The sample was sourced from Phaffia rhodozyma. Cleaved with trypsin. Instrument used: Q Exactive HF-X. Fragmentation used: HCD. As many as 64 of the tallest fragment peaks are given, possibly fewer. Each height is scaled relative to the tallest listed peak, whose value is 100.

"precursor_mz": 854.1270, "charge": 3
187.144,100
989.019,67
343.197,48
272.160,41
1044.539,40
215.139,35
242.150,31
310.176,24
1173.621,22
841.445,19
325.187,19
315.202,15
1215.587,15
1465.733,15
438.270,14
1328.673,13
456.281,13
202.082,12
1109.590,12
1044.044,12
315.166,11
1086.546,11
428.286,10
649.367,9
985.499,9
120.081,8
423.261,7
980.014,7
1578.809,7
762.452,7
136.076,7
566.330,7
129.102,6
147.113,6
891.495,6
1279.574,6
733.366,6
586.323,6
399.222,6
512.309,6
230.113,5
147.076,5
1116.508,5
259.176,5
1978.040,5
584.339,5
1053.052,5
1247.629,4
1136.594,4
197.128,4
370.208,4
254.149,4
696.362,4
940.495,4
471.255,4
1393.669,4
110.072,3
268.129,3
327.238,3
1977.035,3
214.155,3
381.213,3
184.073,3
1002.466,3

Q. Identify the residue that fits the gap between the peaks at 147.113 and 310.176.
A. Taking the difference yields 163.063, in agreement with tyrosine (Y), residue mass 163.063.

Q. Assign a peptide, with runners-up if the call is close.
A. TLGAIQPSTILHLETGSPGTYIYK
Est. probability: 99%
Not ruled out: none

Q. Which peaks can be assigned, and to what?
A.
m/z 110.072: imm H
m/z 129.102: y1-18
m/z 136.076: imm Y
m/z 147.076: y2-17^2+
m/z 147.113: y1
m/z 187.144: a2
m/z 197.128: b2-18
m/z 214.155: internal-IQ-28
m/z 215.139: b2
m/z 242.150: internal-IQ
m/z 254.149: b3-18
m/z 272.160: b3
m/z 310.176: y2
m/z 315.202: a4
m/z 325.187: b4-18
m/z 343.197: b4
m/z 370.208: internal-GAIQ
m/z 399.222: internal-PSTI
m/z 423.261: y3
m/z 428.286: a5
m/z 438.270: b5-18
m/z 456.281: b5
m/z 512.309: internal-PSTIL
m/z 566.330: b6-18
m/z 584.339: b6
m/z 586.323: y4
m/z 649.367: internal-PSTILH
m/z 733.366: y13^2+
m/z 841.445: y7
m/z 940.495: y17^2+
m/z 980.014: y18-18^2+
m/z 985.499: y9
m/z 989.019: y18^2+
m/z 1044.044: y19-18^2+
m/z 1044.539: y19-17^2+
m/z 1053.052: y19^2+
m/z 1086.546: y10
m/z 1109.590: y20^2+
m/z 1136.594: y21-17^2+
m/z 1173.621: y22^2+
m/z 1215.587: y11
m/z 1328.673: y12
m/z 1465.733: y13
m/z 1578.809: y14
m/z 1977.035: y18
m/z 1978.040: y18 isotope

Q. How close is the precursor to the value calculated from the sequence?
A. The theoretical value, m/z 854.1268, yields a relative error of +0.3 ppm.

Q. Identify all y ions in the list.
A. y1, y2, y3, y4, y7, y9, y10, y11, y12, y13, y14, y17, y18, y19, y20 and y22.

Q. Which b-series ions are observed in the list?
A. b2, b3, b4, b5 and b6.

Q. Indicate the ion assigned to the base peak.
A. Ion a2 is the peak at m/z 187.144: the first 2 residues (TL), charge 1+, minus CO.